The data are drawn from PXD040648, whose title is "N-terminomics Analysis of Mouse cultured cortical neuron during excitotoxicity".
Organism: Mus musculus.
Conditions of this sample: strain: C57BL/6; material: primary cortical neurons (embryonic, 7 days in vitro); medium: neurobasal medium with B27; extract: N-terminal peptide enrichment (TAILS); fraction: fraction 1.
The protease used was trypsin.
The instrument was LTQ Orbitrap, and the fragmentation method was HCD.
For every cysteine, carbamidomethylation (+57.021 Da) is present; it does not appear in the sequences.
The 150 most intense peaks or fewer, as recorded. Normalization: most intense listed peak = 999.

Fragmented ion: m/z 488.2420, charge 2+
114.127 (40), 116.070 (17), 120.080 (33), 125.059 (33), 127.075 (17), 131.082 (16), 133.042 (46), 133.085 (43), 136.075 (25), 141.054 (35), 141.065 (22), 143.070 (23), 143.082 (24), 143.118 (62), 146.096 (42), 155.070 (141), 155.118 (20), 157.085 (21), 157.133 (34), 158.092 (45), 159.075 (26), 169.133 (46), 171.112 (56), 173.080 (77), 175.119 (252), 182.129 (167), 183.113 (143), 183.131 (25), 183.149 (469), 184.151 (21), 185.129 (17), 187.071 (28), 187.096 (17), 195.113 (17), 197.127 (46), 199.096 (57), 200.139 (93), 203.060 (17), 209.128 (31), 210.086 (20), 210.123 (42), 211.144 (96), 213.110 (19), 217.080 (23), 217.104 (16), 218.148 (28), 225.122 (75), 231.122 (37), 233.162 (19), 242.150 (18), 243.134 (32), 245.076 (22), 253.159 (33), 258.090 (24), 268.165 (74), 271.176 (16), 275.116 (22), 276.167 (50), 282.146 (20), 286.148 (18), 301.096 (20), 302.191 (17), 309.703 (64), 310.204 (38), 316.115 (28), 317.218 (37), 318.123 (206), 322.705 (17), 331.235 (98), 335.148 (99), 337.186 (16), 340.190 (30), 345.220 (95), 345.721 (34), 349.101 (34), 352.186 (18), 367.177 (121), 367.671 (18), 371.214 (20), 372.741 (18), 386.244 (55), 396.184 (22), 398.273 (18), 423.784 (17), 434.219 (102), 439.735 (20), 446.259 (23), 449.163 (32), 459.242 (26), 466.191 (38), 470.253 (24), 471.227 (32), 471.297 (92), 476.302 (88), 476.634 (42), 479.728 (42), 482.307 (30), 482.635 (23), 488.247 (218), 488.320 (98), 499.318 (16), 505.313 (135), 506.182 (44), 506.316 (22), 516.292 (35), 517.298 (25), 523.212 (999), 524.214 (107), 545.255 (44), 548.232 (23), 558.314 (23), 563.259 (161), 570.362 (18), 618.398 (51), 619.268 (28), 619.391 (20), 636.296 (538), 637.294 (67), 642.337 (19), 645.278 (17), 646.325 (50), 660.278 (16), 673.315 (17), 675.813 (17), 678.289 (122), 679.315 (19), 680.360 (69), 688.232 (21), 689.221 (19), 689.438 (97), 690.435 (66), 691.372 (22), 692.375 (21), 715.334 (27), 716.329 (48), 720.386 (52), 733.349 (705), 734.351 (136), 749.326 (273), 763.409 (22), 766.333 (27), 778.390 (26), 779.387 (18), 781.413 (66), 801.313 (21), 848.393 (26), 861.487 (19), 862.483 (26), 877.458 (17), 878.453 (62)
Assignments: 523.212 = y4; 733.349 = y6; 636.296 = y5; 183.149 = int LP-28; 175.119 = y1; 318.123 = y2-17; 734.351 = y6 isotope; 367.177 = y6^2+; 524.214 = y4 isotope; 335.148 = y2; 211.144 = int LP; 225.122 = b2-18; 268.165 = int PIG; 637.294 = y5 isotope; 143.118 = int IG-28; 171.112 = int IG; 716.329 = y6-17; 133.042 = immonium C(cam); 158.092 = y1-17; 506.182 = y4-17; 479.728 = precursor-17^2+; 466.191 = y3; 349.101 = int GMC; 449.163 = y3-17; 243.134 = b2; 340.190 = b3; 619.268 = y5-17; 184.151 = int LP-28 isotope
Best candidate: (+42.01)-SLPIGMCR
Confidence in the match: almost certain
Next best: none
Mods: acetylation on the N-terminus | Elemental formula: C40H70N12O12S2 | Calculated monoisotopic mass: 974.4678 Da | Precursor mass error: +1.7 ppm | Bonds covered: 6 of 7 | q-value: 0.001 | Precursor neutral mass: 974.469 Da